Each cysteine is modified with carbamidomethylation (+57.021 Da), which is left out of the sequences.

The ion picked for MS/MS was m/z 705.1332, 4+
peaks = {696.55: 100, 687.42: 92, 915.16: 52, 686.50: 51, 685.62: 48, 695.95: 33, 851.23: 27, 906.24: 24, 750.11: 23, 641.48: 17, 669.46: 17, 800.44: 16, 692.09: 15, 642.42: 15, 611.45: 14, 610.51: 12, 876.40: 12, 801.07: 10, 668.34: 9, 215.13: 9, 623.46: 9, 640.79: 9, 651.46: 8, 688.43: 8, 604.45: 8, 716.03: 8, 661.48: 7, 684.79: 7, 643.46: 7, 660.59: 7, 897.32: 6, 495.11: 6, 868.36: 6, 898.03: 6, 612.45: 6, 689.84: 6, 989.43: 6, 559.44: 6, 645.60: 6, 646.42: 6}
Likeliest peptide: NTSKAINFIQTTEGNLNEVEKVLVR
How sure: strong, 90%
Modified residues: none; Chemical formula: C122H205N35O41; Matched intensity: 33%; Bond coverage: 7 of 24; Organism: Borreliella burgdorferi; Precursor neutral mass: 2816.504 Da
Peak assignments: 559.44 -> b10^2+ | 651.46 -> b12-H2O^2+ | 660.59 -> b12^2+ | 685.62 -> y12^2+ | 716.03 -> b13-H2O^2+ | 750.11 -> y13^2+ | 800.44 -> y14^2+ | 851.23 -> y15^2+ | 868.36 -> y23^3+ | 876.40 -> b8 | 906.24 -> y16-H2O^2+ | 915.16 -> y16^2+ | 989.43 -> b9

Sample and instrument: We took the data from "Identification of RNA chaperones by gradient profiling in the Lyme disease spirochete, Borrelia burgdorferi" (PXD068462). This sample is of Borreliella burgdorferi origin. Gradient profiling of Borrelia burgdorferi lysate on a glycerol gradient to find RNA-binding proteins that co-sediment with small RNAs and nascent mRNAs. Proteins in each gradient fraction of one lysate were identified by label-free LC-MS/MS; candidate proteins were then tested for RNA chaperone activity in vitro. Cell lysate separated on 10-40% glycerol gradient into 20 fractions; filter-aided SDS/urea digestion with trypsin, C18 desalting; nanoAcquity BEH C18 nanoLC, LTQ Orbitrap Velos, top-10 data-dependent CID, label-free. Experimental condition: run type: fraction series; strain: B31-5A4; material: cell lysate; medium: BSK-II medium; extract: glycerol gradient 10-40% fraction; fraction: fraction 1. Protein digestion was performed with trypsin. Note that the data were acquired on LTQ Orbitrap Velos with CID fragmentation. Expect fragment mass errors of up to 0.5 m/z.